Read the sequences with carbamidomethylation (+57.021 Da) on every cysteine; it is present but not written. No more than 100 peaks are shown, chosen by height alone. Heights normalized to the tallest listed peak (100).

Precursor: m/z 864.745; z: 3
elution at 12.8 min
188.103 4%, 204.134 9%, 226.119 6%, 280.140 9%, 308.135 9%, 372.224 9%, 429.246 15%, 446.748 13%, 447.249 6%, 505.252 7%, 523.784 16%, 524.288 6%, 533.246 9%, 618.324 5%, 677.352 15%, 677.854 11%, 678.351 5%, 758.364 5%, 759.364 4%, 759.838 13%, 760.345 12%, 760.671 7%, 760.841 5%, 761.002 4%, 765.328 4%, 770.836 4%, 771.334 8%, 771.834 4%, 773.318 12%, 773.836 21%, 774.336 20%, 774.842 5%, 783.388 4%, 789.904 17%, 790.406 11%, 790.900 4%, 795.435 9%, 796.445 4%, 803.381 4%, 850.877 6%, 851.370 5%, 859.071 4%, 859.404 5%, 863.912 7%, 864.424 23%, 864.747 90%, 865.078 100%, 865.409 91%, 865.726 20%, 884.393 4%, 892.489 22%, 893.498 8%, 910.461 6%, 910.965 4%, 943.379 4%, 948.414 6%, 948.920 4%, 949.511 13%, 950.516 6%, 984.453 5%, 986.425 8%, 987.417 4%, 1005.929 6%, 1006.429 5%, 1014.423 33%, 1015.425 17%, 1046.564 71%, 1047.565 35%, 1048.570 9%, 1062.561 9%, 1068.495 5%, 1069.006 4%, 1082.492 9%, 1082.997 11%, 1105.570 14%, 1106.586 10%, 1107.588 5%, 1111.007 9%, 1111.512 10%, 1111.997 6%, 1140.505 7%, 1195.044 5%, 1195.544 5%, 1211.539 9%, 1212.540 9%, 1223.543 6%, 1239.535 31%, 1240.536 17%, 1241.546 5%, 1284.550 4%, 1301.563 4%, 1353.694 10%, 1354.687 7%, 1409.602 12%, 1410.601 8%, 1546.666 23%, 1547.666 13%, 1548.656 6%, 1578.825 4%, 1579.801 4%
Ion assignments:
| m/z | ion |
|---|---|
| 204.134 | y2 +GK |
| 372.224 | y4 +PA |
| 429.246 | y5 +G |
| 795.435 | y9 |
| 892.489 | y10 +P |
| 446.748 | y10^2 |
| 949.511 | y11 +G |
| 1046.564 | y12 +P |
| 523.784 | y12^2 |
| 1353.694 | y15 +P[Oxidation]GH |
| 677.352 | y15^2 |
| 789.904 | y18^2 +PGA |
| 910.461 | y21^2 +P[Oxidation]GA |
| 773.318 | b8 |
| 943.379 | b10 +P[Oxidation]G |
| 1014.423 | b11 +A |
| 1239.535 | b14 +PGA |
| 1409.602 | b16 +P[Oxidation]G |
| 1546.666 | b17 +H |
| 773.836 | b17^2 |
| 850.877 | b19^2 +PG |
| 1082.492 | b24^2 |
| 1111.007 | b25^2 +G |
| 1195.044 | b27^2 +PA |
| 765.328 | b17-NH3^2 |
| 986.425 | a11 |
| 1211.539 | a14 |
| 864.747 | parent^3 |
| 226.119 | GAP internal |
| 308.135 | P[Oxidation]GH internal |
| 533.246 | PGAP[Oxidation]GH internal |
| 447.249 | y10^2 iso1 |
| 524.288 | y12^2 iso1 |
| 677.854 | y15^2 iso1 |
| 678.351 | y15^2 iso2 |
| 774.336 | b17^2 iso1 |
| 774.842 | b17^2 iso2 |
| 790.406 | y18^2 iso1 |
| 790.900 | y18^2 iso2 |
| 796.445 | y9 iso1 |
| 865.078 | parent^3 iso1 |
| 865.409 | parent^3 iso2 |
| 893.498 | y10 iso1 |
| 910.965 | y21^2 iso1 |
| 950.516 | y11 iso1 |
| 1015.425 | b11 iso1 |
| 1047.565 | y12 iso1 |
| 1048.570 | y12 iso2 |
| 1082.997 | b24^2 iso1 |
| 1111.512 | b25^2 iso1 |
| 1195.544 | b27^2 iso1 |
| 1212.540 | a14 iso1 |
| 1240.536 | b14 iso1 |
| 1241.546 | b14 iso2 |
| 1354.687 | y15 iso1 |
| 1410.601 | b16 iso1 |
| 1547.666 | b17 iso1 |
Peptide call: GDRGENGSP[Oxidation]GAPGAP[Oxidation]GHPGPP[Oxidation]GPVGPAGK
Confidence: 75%
Precursor neutral mass: 2591.213 Da

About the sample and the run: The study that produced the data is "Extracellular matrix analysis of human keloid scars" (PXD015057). The sample comes from Homo sapiens. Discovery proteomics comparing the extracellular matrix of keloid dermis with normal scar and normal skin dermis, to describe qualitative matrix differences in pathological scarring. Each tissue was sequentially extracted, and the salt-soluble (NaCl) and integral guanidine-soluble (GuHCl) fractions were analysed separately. Peptides were produced with trypsin as the protease. Instrument for these spectra: Q Exactive.